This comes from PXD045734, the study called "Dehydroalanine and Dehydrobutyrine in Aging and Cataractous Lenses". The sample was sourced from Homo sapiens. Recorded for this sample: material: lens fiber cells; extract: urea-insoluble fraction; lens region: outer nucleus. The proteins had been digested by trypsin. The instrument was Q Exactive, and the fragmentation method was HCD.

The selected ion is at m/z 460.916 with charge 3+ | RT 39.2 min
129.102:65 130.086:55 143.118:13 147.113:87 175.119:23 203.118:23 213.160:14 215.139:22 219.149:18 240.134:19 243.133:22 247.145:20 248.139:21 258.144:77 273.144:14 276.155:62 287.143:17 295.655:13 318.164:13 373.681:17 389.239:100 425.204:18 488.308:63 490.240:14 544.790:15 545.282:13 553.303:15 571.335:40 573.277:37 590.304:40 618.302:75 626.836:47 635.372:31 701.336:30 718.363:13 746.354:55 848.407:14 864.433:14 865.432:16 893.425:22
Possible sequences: {"[Carbamidomethyl]-AFRGEQFVLEK": "probable, 85%"}
Modifications: carbamidomethylation on the N-terminus
Elemental formula: C63H97N17O18
Monoisotopic mass: 1379.7197 Da
Cleavages seen: 7 of 10
Protein match: Beta-crystallin B3 (CRYBB3, P26998)
Location: 73-83
Species: Homo sapiens
Neutral mass: 1379.726 Da
Residues whose order the peaks leave open: F2-E5
Peaks accounted for: 389.24 = y3; 147.11 = y1; 258.14 = y2-H2O; 618.30 = b5; 129.10 = y1-H2O; 488.31 = y4; 276.16 = y2; 130.09 = y1-NH3; 746.35 = b6; 626.84 = y10^2; 590.30 = a5; 635.37 = y5; 243.13 = int(LE); 893.43 = b7; 215.14 = int(LE-CO); 248.14 = a2; 247.15 = int(FV); 219.15 = int(FV-CO); 373.68 = b6^2; 865.43 = a7; 490.24 = int(FRGE); 213.16 = int(VL); 718.36 = a6